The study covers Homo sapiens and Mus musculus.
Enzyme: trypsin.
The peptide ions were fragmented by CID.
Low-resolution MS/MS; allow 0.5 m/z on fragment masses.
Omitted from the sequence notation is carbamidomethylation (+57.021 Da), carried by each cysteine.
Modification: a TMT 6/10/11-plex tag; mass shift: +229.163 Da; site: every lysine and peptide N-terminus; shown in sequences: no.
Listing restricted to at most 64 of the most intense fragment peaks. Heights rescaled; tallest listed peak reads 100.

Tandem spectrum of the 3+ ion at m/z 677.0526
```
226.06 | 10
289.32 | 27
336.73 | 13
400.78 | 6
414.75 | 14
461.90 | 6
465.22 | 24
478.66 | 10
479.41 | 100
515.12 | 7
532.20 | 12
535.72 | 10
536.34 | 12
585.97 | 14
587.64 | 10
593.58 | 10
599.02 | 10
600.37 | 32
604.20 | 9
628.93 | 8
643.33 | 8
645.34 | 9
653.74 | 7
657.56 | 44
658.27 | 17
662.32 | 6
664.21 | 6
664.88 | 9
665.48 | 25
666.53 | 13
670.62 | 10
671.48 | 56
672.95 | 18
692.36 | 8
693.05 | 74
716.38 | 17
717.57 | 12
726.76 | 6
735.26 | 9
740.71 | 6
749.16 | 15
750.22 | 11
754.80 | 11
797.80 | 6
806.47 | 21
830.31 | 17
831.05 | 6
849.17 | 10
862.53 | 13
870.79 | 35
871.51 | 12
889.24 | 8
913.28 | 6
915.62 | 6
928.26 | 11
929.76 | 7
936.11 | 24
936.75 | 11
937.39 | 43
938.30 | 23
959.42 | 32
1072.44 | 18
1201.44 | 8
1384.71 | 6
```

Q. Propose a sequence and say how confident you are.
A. KLQEIENAINENR (confident, 99%)

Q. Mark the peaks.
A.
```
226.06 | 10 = ?
289.32 | 27 = y2
336.73 | 13 = ?
400.78 | 6 = ?
414.75 | 14 = b3²⁺
461.90 | 6 = ?
465.22 | 24 = ?
478.66 | 10 = ?
479.41 | 100 = b4²⁺
515.12 | 7 = y4-NH3
532.20 | 12 = y4
535.72 | 10 = b5²⁺
536.34 | 12 = ?
585.97 | 14 = ?
587.64 | 10 = ?
593.58 | 10 = ?
599.02 | 10 = ?
600.37 | 32 = b6²⁺
604.20 | 9 = ?
628.93 | 8 = ?
643.33 | 8 = ?
645.34 | 9 = y5
653.74 | 7 = ?
657.56 | 44 = b7²⁺
658.27 | 17 = ?
662.32 | 6 = ?
664.21 | 6 = ?
664.88 | 9 = ?
665.48 | 25 = y11²⁺
666.53 | 13 = ?
670.62 | 10 = ?
671.48 | 56 = ?
672.95 | 18 = ?
692.36 | 8 = ?
693.05 | 74 = b8²⁺
716.38 | 17 = y6
717.57 | 12 = ?
726.76 | 6 = ?
735.26 | 9 = ?
740.71 | 6 = b9-H2O²⁺
749.16 | 15 = ?
750.22 | 11 = ?
754.80 | 11 = ?
797.80 | 6 = ?
806.47 | 21 = b10²⁺
830.31 | 17 = y7
831.05 | 6 = ?
849.17 | 10 = ?
862.53 | 13 = ?
870.79 | 35 = b11²⁺
871.51 | 12 = ?
889.24 | 8 = ?
913.28 | 6 = ?
915.62 | 6 = ?
928.26 | 11 = b12²⁺
929.76 | 7 = ?
936.11 | 24 = ?
936.75 | 11 = ?
937.39 | 43 = ?
938.30 | 23 = ?
959.42 | 32 = y8
1072.44 | 18 = y9
1201.44 | 8 = y10
1384.71 | 6 = b8
```